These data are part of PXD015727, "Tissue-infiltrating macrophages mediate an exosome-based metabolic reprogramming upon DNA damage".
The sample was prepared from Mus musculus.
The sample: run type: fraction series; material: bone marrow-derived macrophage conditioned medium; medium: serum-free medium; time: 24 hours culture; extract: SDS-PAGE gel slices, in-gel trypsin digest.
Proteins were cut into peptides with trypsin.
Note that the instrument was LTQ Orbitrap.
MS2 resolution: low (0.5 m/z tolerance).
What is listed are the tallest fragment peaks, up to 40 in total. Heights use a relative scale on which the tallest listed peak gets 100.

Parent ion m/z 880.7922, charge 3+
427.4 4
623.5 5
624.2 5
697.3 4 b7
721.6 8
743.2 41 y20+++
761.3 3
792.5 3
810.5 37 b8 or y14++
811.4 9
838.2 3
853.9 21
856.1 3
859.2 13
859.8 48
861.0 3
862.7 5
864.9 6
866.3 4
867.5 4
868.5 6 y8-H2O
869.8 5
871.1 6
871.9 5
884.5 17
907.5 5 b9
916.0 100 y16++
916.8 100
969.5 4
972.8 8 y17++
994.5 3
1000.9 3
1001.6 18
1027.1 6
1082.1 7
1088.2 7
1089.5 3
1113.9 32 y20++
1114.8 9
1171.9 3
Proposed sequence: IGEDPQGIPNNLM[Oxidation]PYVSQVAIGRR
ID confidence: fairly high, 90%
Other possibilities: none in contention
Theoretical neutral mass: 2639.3490 Da | Share of listed intensity explained: 40% | Cleavages seen: 4 of 23 | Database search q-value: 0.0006 | Protein match: UDP-glucose 4-epimerase (Gale, Q8R059) | Position in protein: 196-219 | Protein's organism: Mus musculus | Order not shown by the fragments: I1-D4, P5-G7, N10-R24